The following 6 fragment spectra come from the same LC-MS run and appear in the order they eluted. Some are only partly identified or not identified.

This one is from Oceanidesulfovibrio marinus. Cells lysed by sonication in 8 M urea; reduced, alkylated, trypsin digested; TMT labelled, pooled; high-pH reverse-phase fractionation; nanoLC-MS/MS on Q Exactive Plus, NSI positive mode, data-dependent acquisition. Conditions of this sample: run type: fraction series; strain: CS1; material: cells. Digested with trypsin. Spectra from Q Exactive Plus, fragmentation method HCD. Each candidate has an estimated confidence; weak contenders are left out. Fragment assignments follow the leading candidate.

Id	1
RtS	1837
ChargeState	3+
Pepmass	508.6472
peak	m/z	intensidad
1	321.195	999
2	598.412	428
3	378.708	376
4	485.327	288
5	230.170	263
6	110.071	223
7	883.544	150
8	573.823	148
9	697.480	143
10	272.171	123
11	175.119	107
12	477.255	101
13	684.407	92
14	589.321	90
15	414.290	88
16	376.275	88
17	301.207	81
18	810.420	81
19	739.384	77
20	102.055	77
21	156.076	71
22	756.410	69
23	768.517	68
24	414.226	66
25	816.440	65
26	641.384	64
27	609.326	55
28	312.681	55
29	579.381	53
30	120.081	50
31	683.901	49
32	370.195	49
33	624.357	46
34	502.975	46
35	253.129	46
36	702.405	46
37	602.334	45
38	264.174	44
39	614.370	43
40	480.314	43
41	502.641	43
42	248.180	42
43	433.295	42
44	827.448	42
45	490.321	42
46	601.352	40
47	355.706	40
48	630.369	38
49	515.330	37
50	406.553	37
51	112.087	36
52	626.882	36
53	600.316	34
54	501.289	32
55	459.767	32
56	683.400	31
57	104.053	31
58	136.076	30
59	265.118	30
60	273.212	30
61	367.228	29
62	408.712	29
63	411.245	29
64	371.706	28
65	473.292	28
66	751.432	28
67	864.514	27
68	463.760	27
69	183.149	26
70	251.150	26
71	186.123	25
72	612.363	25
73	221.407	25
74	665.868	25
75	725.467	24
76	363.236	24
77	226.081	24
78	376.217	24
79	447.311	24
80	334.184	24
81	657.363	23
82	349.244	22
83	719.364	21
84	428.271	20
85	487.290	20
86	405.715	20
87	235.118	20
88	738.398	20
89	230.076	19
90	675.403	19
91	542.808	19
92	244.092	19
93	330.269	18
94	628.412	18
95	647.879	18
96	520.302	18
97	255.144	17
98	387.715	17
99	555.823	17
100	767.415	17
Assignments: y1 at 175.119, y2 at 272.171, y3 at 428.271, y4^2 at 264.174, y5 at 641.384, y5^2 at 321.195, y6 at 756.410, y6^2 at 378.708, y7 at 827.448, y7^2 at 414.226, y8^2 at 463.760, y9^2 at 520.302, y10^2 at 555.823, y11^2 at 612.363, b1 at 301.207, b2 at 414.290, b3 at 485.327, b4 at 598.412, b5 at 697.480, b6 at 768.517, b7 at 883.544, b10^2 at 626.882, b11^2 at 675.403, y2-NH3 at 255.144, y3-NH3 at 411.245, y5-NH3 at 624.357, y5-NH3^2 at 312.681, y6-NH3 at 739.384, y6-NH3^2 at 370.195, y7-NH3 at 810.420, y7-NH3^2 at 405.715, a1 at 273.212, parent-H2O^3 at 502.641, N(deam)N internal at 230.076, immonium R-NH3 at 112.087, whole tag at 230.170, parent-H2O^3 iso1 at 502.975
Top candidate: (tmt)-ALALVAN(deam)NVRPR - 99%
Stretches of unproven order: none

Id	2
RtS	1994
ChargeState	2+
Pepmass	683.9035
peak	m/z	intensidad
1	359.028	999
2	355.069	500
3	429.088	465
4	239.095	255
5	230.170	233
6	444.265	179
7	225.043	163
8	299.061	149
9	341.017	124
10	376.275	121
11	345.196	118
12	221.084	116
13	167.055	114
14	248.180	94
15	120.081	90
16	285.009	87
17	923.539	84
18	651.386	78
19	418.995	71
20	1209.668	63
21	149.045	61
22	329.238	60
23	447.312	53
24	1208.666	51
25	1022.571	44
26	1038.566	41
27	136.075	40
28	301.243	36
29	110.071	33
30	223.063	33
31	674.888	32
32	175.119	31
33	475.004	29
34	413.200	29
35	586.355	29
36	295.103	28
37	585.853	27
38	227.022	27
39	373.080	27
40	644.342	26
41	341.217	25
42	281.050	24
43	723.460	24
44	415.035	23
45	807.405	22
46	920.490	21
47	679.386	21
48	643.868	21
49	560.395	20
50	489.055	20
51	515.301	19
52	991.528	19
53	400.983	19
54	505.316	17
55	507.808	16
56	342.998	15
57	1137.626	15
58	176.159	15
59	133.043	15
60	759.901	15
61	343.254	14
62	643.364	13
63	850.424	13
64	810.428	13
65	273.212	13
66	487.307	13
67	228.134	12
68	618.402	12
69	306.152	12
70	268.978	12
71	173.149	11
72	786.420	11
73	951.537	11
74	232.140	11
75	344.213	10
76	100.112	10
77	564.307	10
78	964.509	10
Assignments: y1 at 376.275, y2 at 447.312, y3 at 560.395, y4 at 723.460, y6 at 923.539, y7 at 1038.566, b1 at 329.238, b2 at 444.265, b3 at 515.301, b4 at 644.342, b5 at 807.405, b6 at 920.490, b7 at 991.528, a1 at 301.243, a3 at 487.307, immonium Y at 136.075, whole tag at 230.170
Top candidate: (tmt)-VN(deam)AEYLAK(tmt) - 90%
Stretches of unproven order: none

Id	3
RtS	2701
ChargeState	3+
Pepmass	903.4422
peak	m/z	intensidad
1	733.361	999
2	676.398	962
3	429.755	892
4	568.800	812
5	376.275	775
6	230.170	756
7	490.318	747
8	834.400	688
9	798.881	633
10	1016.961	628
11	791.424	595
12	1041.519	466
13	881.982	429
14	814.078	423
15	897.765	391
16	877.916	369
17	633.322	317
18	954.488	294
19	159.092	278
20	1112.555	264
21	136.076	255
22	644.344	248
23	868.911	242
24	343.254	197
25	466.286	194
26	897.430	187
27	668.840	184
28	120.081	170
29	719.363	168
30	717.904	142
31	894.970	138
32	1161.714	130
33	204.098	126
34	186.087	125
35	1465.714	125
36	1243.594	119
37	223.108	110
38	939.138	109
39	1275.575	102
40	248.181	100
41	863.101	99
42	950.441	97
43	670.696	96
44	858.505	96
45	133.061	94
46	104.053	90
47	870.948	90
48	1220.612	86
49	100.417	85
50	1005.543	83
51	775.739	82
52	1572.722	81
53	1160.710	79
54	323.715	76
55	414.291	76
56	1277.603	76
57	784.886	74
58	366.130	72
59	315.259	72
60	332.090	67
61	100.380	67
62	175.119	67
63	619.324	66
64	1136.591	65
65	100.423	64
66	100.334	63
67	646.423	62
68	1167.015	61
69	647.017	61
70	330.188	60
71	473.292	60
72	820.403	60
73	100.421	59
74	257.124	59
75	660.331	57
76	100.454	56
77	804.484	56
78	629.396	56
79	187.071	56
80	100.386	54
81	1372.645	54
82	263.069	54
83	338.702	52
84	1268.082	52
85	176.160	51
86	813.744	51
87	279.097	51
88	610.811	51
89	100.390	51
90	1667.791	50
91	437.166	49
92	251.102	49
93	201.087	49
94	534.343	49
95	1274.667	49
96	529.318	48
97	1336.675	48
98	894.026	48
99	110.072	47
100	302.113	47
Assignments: y1 at 376.275, y3 at 676.398, y3^2 at 338.702, y4 at 791.424, y5 at 954.488, y6 at 1041.519, y7 at 1112.555, y8 at 1243.594, y9 at 1372.645, y11 at 1572.722, b1 at 343.254, b2 at 490.318, b3 at 646.423, b3^2 at 323.715, b5 at 858.505, b5^2 at 429.755, b7 at 1136.591, b7^2 at 568.800, b8^2 at 633.322, b9 at 1336.675, b9^2 at 668.840, b10 at 1465.714, b10^2 at 733.361, b11^2 at 798.881, b12 at 1667.791, b12^2 at 834.400, b13^2 at 877.916, b15^2 at 1016.961, b17^2 at 1167.015, y2-NH3 at 473.292, y3-NH3^2 at 330.188, b3-NH3 at 629.396, b9-NH3^2 at 660.331, b13-H2O^2 at 868.911, b14-H2O^2 at 950.441, a1 at 315.259, parent-H2O^3 at 897.430, parent-NH3^3 at 897.765, EA internal at 201.087, SY-CO internal at 223.108, SY internal at 251.102, DY internal at 279.097, DW internal at 302.113, SYD internal at 366.130, ASYD internal at 437.166, immonium M at 104.053, immonium F at 120.081, immonium Y at 136.076, immonium W at 159.092, whole tag at 230.170
Top candidate: (tmt)-LFRPDYDEAEMASYDWNK(tmt) - 99%
Cleavage: one end was not made by the enzyme | Stretches of unproven order: P4-D5, Y6-D7, W16-N17

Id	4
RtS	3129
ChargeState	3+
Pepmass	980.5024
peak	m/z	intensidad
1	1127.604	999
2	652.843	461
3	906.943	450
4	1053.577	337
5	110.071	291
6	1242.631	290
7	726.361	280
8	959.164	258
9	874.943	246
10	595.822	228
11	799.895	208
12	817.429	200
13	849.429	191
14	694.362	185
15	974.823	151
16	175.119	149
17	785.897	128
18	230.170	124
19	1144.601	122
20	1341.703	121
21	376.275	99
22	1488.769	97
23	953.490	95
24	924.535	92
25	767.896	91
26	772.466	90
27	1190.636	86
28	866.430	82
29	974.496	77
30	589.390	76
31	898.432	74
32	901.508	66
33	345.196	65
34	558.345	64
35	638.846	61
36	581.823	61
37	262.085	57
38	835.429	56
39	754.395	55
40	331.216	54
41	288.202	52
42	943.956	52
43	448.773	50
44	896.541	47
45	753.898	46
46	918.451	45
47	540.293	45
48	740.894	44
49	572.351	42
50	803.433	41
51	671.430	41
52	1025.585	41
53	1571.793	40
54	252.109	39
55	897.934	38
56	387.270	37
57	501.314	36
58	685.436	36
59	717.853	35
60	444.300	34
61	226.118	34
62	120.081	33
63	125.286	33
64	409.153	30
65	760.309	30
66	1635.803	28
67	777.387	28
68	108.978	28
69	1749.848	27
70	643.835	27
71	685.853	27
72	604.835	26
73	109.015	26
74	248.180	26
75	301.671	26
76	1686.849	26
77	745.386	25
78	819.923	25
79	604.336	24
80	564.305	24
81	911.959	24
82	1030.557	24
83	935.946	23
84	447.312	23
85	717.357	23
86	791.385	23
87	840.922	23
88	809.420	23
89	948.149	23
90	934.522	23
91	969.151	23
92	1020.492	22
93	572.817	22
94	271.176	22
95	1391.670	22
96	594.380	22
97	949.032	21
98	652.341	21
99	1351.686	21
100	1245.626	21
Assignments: y1 at 175.119, y2 at 288.202, y3 at 387.270, y4 at 501.314, y5 at 572.351, y6 at 685.436, y7 at 772.466, y8 at 901.508, y9 at 1030.557, y10 at 1127.604, y10^2 at 564.305, y11 at 1242.631, y12 at 1341.703, y13 at 1488.769, y14 at 1635.803, y15 at 1749.848, y16^2 at 943.956, b1 at 331.216, b2 at 444.300, b3 at 558.345, b4 at 671.430, b7 at 924.535, b8 at 1053.577, b9 at 1190.636, b9^2 at 595.822, b10^2 at 652.843, b11^2 at 726.361, b12^2 at 799.895, b13^2 at 849.429, b14^2 at 906.943, y2-NH3 at 271.176, y16-CH4SO^2 at 911.959, b10-H2O^2 at 643.835, b11-H2O^2 at 717.357, b11-NH3^2 at 717.853, b12-NH3^2 at 791.385, b13-NH3^2 at 840.922, b14-H2O^2 at 897.934, b14-NH3^2 at 898.432, a7 at 896.541, a8 at 1025.585, parent-CH4SO^3 at 959.164, parent-H2O^3 at 974.496, parent-NH3^3 at 974.823, HN internal at 252.109, NM(ox) internal at 262.085, NM(ox)F internal at 409.153, immonium H at 110.071, immonium F at 120.081, whole tag at 230.170
Top candidate: (tmt)-TLNIN(-nh3)GVEHNM(ox)FVDPEESLANVLR - 70%; alternatively none of these - 30%

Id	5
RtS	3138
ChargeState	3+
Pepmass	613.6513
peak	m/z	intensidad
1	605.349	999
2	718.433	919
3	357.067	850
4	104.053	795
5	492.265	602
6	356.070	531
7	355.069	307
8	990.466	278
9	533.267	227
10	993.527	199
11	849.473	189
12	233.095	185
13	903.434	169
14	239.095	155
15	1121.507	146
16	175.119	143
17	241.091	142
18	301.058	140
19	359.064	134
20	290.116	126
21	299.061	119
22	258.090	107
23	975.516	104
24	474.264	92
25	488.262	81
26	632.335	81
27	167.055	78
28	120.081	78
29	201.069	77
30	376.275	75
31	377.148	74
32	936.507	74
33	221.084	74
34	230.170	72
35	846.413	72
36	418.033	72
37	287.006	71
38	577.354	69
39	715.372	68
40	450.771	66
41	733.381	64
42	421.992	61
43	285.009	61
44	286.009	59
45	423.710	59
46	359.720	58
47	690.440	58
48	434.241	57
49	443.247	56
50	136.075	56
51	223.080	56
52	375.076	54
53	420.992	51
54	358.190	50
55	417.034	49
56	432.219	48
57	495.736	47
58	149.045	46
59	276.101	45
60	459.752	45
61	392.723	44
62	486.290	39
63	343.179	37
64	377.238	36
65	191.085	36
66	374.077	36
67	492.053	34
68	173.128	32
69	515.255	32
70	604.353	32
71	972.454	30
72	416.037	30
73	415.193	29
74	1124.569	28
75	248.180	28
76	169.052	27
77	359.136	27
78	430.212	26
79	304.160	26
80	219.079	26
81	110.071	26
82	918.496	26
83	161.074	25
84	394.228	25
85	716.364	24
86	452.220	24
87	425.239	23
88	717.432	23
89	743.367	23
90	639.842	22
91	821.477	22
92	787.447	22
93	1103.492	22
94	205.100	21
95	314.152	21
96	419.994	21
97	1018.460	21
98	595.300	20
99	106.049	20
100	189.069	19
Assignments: y1 at 175.119, y2 at 304.160, y3 at 432.219, y4 at 533.267, y5 at 632.335, y6 at 715.372, y6^2 at 358.190, y7 at 846.413, y7^2 at 423.710, y8 at 903.434, y8^2 at 452.220, y9 at 990.466, y9^2 at 495.736, y10 at 1121.507, b1 at 377.238, b2 at 492.265, b3 at 605.349, b4 at 718.433, b5 at 849.473, b6 at 936.507, b7 at 993.527, b8 at 1124.569, y3-NH3 at 415.193, y4-H2O at 515.255, y9-H2O at 972.454, y10-H2O at 1103.492, b6-H2O at 918.496, b7-H2O at 975.516, a3 at 577.354, a4 at 690.440, a5 at 821.477, GM-CO internal at 161.074, GM internal at 189.069, MS-CO internal at 191.085, MS-H2O internal at 201.069, MS internal at 219.079, MSG-H2O internal at 258.090, MSG internal at 276.101, MT(-h2o)V internal at 314.152, SGMT(-h2o) internal at 359.136, immonium M at 104.053, immonium F at 120.081, whole tag at 230.170
Top candidate: (tmt)-FDIIMSGMT(-h2o)VTQER - 85%; alternatively none of these - 15%
Stretches of unproven order: none

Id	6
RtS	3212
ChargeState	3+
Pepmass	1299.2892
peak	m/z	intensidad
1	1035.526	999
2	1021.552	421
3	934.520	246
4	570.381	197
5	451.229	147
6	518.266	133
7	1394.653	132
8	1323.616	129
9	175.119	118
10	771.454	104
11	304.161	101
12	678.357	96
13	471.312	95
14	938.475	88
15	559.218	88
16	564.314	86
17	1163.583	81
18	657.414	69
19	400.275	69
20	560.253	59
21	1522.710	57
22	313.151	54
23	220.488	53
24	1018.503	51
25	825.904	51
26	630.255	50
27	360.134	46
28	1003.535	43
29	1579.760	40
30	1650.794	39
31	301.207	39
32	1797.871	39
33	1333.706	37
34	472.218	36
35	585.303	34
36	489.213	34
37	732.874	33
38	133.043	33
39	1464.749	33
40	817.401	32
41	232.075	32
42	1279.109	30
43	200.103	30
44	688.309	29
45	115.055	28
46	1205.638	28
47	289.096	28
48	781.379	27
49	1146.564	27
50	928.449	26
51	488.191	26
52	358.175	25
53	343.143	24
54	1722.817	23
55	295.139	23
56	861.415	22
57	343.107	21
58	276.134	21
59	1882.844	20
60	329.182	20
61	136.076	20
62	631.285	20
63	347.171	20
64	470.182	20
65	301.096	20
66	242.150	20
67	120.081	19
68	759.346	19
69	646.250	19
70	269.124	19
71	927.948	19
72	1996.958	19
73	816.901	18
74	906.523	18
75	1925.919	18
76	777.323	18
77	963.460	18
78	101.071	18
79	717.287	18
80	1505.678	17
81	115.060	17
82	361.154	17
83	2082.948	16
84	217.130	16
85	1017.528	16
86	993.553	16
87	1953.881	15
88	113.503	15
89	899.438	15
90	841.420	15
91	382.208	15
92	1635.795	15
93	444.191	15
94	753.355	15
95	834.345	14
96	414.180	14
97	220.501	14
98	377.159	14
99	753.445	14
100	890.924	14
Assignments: y1 at 175.119, y2 at 304.161, y3 at 451.229, y4 at 564.314, y5 at 678.357, y6 at 841.420, y7 at 938.475, y8 at 1035.526, y8^2 at 518.266, y9 at 1163.583, y10 at 1323.616, y11 at 1394.653, y12 at 1522.710, y13 at 1635.795, y14 at 1722.817, y15 at 1882.844, y16 at 1953.881, b1 at 301.207, b2 at 400.275, b3 at 471.312, b4 at 570.381, b5 at 657.414, b6 at 771.454, b7 at 934.520, b8 at 1021.552, b10 at 1205.638, b11 at 1333.706, y8-NH3 at 1018.503, y9-NH3 at 1146.564, y12-NH3 at 1505.678, b6-H2O at 753.445, b8-H2O at 1003.535, a7 at 906.523, a8 at 993.553, QA internal at 200.103, AC(cam) internal at 232.075, LQ internal at 242.150, AFG internal at 276.134, C(cam)Q internal at 289.096, PSQ-H2O internal at 295.139, PSQ internal at 313.151, SLQ internal at 329.182, C(cam)SL-H2O internal at 343.143, AFGA internal at 347.171, PPY internal at 358.175, QAC(cam) internal at 360.134, C(cam)SL internal at 361.154, PPYN internal at 472.218, QAC(cam)Q internal at 488.191, C(cam)SLQ internal at 489.213, PPYNL internal at 585.303, PSQM(ox)DA internal at 646.250, immonium Q at 101.071, immonium F at 120.081, immonium C(cam) at 133.043, immonium Y at 136.076
Top candidate: (tmt)-AVAVSNYSPSQM(ox)DAFGAAC(cam)SLQAC(cam)QPPYNLFER at M+1 - 90%
Stretches of unproven order: P9-S10, M12-A17